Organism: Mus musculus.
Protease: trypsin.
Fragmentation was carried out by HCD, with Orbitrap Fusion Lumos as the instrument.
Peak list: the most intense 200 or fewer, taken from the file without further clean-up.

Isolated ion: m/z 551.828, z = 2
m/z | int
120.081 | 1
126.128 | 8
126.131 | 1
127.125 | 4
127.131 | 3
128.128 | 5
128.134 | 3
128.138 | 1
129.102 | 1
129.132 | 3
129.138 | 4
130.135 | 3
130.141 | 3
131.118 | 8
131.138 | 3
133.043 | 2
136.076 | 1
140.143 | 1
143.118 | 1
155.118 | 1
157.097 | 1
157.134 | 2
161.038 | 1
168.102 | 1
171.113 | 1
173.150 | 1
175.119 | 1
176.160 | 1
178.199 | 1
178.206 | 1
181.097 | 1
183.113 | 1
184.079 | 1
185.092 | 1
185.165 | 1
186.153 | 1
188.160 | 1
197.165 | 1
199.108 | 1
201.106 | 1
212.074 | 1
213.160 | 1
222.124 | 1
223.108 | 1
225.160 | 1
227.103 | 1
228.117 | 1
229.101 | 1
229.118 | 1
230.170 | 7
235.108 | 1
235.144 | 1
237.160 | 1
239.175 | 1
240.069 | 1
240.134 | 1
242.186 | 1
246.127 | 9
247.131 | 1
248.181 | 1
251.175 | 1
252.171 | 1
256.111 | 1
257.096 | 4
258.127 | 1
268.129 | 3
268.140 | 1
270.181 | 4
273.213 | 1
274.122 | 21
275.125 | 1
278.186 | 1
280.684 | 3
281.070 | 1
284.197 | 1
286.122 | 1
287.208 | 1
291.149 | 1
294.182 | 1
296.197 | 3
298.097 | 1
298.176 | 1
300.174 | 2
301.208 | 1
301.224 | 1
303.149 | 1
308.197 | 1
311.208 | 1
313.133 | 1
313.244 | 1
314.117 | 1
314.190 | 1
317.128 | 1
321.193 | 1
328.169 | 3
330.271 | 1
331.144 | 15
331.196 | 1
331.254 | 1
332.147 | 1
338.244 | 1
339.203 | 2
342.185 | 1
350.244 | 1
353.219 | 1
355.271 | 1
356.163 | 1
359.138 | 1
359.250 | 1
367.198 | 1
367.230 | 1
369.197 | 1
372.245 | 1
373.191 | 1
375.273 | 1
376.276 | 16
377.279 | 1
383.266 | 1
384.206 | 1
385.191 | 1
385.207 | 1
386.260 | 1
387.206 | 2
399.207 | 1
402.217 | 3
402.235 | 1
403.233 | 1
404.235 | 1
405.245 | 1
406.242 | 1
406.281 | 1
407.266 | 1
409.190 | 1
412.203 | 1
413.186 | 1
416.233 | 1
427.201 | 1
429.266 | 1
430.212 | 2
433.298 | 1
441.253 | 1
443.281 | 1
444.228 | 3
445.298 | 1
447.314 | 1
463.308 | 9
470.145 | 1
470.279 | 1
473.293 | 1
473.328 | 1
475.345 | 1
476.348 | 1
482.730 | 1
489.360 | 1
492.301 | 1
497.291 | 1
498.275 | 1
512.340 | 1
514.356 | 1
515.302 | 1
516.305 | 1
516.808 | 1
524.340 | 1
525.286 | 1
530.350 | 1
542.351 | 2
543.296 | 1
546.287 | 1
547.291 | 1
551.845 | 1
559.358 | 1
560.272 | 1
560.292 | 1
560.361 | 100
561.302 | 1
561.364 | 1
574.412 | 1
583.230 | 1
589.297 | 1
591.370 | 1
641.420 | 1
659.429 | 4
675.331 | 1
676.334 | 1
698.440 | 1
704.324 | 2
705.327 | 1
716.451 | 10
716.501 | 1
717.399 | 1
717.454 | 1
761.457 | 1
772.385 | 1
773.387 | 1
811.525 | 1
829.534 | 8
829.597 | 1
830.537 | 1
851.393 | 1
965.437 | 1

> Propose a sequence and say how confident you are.
LC[Carbamidomethyl]LGVPSK[TMT6plex]
Confidence: 99%

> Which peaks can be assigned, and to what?
y(1) 376.28
y(2) 463.31
y(3) 560.36
y(4) 659.43
y(5) 716.45
y(6) 829.53
b(2) 274.12
b(3) 387.21
b(4) 444.23
b(5) 543.30
y(1)-NH3 359.25
y(2)-H2O 445.30
y(3)-H2O 542.35
y(4)-H2O 641.42
y(5)-H2O 698.44
y(6)-H2O 811.53
b(2)-H2O 256.11
b(3)-H2O 369.20
b(5)-H2O 525.29
a(2) 246.13
a(4) 416.23
a(5) 515.30
int. GV-CO 129.10
int. LG-CO 143.12
int. GV 157.10
int. LG 171.11
int. PS 185.09
int. LGV 270.18
int. C[Carbamidomethyl]LG 331.14
int. C[Carbamidomethyl]LGV 430.21
Imm-C(cam) 133.04
cleaved tag 230.17
tag reporter 126.13
tag reporter 126.13
tag reporter 127.13
tag reporter 127.13
tag reporter 128.13
tag reporter 128.13
tag reporter 128.14
tag reporter 129.13
tag reporter 129.14
tag reporter 130.14
tag reporter 130.14
tag reporter 131.14
a(2) isotope 247.13
b(2) isotope 275.13
int. C[Carbamidomethyl]LG isotope 332.15
y(1) isotope 377.28
a(5) isotope 516.31
y(3) isotope 561.36
y(5) isotope 717.45
y(6) isotope 830.54